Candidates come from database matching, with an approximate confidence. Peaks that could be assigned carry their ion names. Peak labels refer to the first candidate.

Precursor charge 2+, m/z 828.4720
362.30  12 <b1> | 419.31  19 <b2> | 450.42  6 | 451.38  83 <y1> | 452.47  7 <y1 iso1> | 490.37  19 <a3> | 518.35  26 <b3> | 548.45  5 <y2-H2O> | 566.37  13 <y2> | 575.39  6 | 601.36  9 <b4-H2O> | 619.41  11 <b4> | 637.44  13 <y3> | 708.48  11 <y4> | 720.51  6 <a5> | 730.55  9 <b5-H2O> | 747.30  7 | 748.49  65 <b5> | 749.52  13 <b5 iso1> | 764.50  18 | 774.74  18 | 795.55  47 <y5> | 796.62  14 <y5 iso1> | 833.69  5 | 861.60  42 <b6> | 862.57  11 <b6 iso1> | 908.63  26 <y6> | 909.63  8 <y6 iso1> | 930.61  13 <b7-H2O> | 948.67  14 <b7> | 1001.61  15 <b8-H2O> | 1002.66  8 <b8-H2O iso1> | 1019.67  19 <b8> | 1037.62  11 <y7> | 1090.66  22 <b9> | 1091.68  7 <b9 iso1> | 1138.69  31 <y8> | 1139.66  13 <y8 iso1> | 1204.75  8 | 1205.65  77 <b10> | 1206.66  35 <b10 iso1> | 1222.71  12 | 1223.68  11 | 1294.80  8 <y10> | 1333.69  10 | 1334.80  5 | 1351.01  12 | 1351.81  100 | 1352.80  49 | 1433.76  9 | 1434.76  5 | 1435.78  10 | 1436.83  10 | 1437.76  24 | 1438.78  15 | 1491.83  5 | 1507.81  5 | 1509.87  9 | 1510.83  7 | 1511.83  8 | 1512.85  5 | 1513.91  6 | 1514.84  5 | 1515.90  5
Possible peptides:
- [iTRAQ8plex]-GGVTEISAADK[iTRAQ8plex]	confident
Modifications: an iTRAQ 8-plex tag on the N-terminus and an iTRAQ 8-plex tag on K11
Chemical formula: C57[13C]14H122N18[15N]2O24
Error: -3.4 ppm
Matched intensity: 65%
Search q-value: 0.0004
Source protein: Xaa-Pro aminopeptidase 1 (Xpnpep1, O54975)
Position in protein: 355-365
Measured neutral mass: 1654.929 Da
Stretches of unproven order: none

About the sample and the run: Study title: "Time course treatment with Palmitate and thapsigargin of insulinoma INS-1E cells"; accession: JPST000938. The material is from Rattus rattus. The sample: material: INS-1E insulinoma cells; strain: INS-1E. Proteolysis was carried out with trypsin. The instrument was LTQ Orbitrap Velos, and the fragmentation method was CID. MS2 resolution: low (0.5 m/z tolerance).